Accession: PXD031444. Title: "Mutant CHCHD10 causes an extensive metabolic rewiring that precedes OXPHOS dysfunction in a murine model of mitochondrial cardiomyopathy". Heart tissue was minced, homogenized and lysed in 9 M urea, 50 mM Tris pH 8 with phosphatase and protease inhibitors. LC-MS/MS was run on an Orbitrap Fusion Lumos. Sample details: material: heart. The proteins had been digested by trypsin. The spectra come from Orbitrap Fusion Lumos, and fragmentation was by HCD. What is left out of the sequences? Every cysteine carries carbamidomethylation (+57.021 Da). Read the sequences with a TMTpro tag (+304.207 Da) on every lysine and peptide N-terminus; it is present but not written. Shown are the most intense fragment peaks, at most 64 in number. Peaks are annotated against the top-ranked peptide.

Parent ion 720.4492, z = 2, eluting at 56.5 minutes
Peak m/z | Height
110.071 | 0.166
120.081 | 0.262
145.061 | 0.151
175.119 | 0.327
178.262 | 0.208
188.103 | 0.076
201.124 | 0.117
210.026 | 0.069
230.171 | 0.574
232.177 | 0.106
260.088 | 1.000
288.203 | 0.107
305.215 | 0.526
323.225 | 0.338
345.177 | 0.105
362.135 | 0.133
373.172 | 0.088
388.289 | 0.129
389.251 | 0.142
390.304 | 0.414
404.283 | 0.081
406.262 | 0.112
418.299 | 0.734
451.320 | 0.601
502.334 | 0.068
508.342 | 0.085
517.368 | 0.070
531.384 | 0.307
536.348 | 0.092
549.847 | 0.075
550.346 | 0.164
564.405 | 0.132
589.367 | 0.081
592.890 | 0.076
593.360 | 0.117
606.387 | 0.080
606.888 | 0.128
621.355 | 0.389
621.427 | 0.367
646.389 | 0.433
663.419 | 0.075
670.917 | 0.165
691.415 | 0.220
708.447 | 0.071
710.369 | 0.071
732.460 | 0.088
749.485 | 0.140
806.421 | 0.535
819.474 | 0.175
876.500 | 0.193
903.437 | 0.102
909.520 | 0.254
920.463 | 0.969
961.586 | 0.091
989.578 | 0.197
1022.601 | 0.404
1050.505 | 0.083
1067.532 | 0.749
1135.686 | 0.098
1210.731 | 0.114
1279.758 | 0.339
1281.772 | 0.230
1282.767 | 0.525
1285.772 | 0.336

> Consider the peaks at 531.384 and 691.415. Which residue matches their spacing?
gap=160.031; residue=cysteine (C) with carbamidomethylation; residue mass=160.031

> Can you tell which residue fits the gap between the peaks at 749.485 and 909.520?
They sit 160.035 apart, and that matches cysteine (C) with carbamidomethylation (residue mass 160.031).

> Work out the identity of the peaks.
whole tag: 305.215
a1: 390.304
b1: 418.299
y1: 451.320
b2: 531.384
y2: 564.405
y3: 621.427
a3: 663.419
b3: 691.415
y4-NH3: 732.460
y4: 749.485
b4: 819.474
b5: 876.500
y5: 909.520
a6: 961.586
b6: 989.578
y6: 1022.601

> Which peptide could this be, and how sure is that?
ILCQGLK
Estimated probability: 0.95

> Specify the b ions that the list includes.
b1, b2, b3, b4, b5 and b6.

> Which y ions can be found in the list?
y1, y2, y3, y4, y5 and y6.